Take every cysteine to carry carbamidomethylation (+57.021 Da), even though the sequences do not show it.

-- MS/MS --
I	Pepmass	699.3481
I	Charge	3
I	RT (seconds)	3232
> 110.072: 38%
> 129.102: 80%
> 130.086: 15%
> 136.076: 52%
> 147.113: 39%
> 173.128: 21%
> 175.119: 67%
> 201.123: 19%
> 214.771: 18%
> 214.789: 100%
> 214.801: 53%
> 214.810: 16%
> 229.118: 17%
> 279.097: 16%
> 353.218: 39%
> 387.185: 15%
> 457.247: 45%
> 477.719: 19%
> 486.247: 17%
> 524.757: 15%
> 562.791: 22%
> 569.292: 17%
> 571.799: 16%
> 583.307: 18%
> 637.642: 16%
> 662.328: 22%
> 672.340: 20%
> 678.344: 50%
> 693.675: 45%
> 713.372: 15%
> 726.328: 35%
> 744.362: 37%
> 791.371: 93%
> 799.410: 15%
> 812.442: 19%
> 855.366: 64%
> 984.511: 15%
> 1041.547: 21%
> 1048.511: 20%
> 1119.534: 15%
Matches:
1. KGHYLNVTAGTVEEM[Oxidation]M[Oxidation]KR, probability 0.99
Chemical formula: C88H146N26O29S2 | Error: +1.6 ppm | Backbone bonds with an ion: 11 of 17
Fragment assignments:
175.119,y1
726.328,y5
855.366,y6
477.719,y7(2+)
637.642,y16(3+)
486.247,b4
713.372,b6
812.442,b7
457.247,b8(2+)
984.511,b9
1041.547,b10
571.799,b11(2+)
662.328,y5-CH4SO
791.371,y6-CH4SO
562.791,b11-H2O(2+)
693.675,p-NH3(3+)
1048.511,p(2+)
387.185,internal-GTVE
110.072,immonium H
136.076,immonium Y

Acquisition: Conditions of this sample: organism: microbial mat metagenome (Epsilon- and Gammaproteobacteria); material: filamentous microbial biofilm; setting: shallow-water marine gas vent, about 3 m depth; extract: total protein, Laemmli buffer and urea, in-gel trypsin digest; method: label-free nanoLC-MS/MS, C18, Q Exactive HF, data-dependent acquisition. Peptides were produced with trypsin as the protease.